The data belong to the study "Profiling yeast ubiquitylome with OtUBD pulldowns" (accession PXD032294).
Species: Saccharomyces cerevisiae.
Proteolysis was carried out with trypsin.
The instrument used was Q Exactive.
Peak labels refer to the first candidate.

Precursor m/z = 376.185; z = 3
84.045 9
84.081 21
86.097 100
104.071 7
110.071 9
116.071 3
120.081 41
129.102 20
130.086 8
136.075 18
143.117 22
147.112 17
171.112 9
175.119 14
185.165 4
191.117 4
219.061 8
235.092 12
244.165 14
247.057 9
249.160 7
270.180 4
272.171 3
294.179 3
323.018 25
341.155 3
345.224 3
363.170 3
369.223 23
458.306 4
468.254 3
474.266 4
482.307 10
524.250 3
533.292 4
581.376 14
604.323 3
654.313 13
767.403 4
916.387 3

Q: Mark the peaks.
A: 147.112 y1; 244.165 y2; 191.117 y3 2+; 468.254 y4; 654.313 y6; 767.403 y7; 916.387 y8; 129.102 y1-H2O; 130.086 y1-NH3; 84.081 imm K-NH3; 86.097 imm L/I; 110.071 imm H

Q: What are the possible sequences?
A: IPC[Methylthio]LADSHPK (confidence 0.99)